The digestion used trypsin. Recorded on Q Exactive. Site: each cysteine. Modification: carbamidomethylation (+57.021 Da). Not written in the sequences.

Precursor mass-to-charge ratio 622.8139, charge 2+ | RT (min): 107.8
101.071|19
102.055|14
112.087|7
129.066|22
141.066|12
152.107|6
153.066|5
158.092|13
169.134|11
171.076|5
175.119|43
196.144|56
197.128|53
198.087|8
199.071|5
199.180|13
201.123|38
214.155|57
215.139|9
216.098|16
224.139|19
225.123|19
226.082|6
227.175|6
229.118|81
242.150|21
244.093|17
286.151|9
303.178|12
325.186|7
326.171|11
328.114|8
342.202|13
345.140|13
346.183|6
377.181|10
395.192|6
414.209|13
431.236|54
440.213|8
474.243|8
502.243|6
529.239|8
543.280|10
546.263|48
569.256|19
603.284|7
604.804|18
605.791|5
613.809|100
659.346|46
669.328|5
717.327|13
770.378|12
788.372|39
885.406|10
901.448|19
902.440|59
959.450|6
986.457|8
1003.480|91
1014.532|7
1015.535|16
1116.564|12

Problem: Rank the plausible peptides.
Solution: {"QLTNELDQQR": "99%"}

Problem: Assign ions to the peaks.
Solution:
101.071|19 [a1]
102.055|14 [imm(E)]
112.087|7 [imm(R-NH3)]
129.066|22 [unassigned]
141.066|12 [unassigned]
152.107|6 [unassigned]
153.066|5 [unassigned]
158.092|13 [y1-NH3]
169.134|11 [unassigned]
171.076|5 [unassigned]
175.119|43 [y1]
196.144|56 [unassigned]
197.128|53 [internal LT-H2O]
198.087|8 [internal TN-H2O]
199.071|5 [unassigned]
199.180|13 [unassigned]
201.123|38 [unassigned]
214.155|57 [a2]
215.139|9 [internal LT]
216.098|16 [internal TN]
224.139|19 [b2-H2O]
225.123|19 [b2-NH3]
226.082|6 [internal NE-H2O]
227.175|6 [unassigned]
229.118|81 [unassigned]
242.150|21 [b2]
244.093|17 [internal NE]
286.151|9 [y2-NH3]
303.178|12 [y2]
325.186|7 [b3-H2O]
326.171|11 [b3-NH3]
328.114|8 [unassigned]
342.202|13 [unassigned]
345.140|13 [internal TNE]
346.183|6 [unassigned]
377.181|10 [unassigned]
395.192|6 [unassigned]
414.209|13 [y3-NH3]
431.236|54 [y3]
440.213|8 [b4-NH3]
474.243|8 [unassigned]
502.243|6 [y8^2+]
529.239|8 [y4-NH3]
543.280|10 [unassigned]
546.263|48 [y4]
569.256|19 [b5-NH3]
603.284|7 [unassigned]
604.804|18 [unassigned]
605.791|5 [unassigned]
613.809|100 [precursor-H2O^2+]
659.346|46 [y5]
669.328|5 [unassigned]
717.327|13 [unassigned]
770.378|12 [y6-H2O]
788.372|39 [unassigned]
885.406|10 [y7-NH3]
901.448|19 [unassigned]
902.440|59 [y7]
959.450|6 [unassigned]
986.457|8 [y8-NH3]
1003.480|91 [y8]
1014.532|7 [unassigned]
1015.535|16 [unassigned]
1116.564|12 [y9]
Probably mixed in: VEIIANEQGNR (2+, m/z 621.83): b2 229.118, b3 342.202, y3 346.183, y4 474.243, y5 603.284, y6 717.327, y8 901.448, y9 1014.532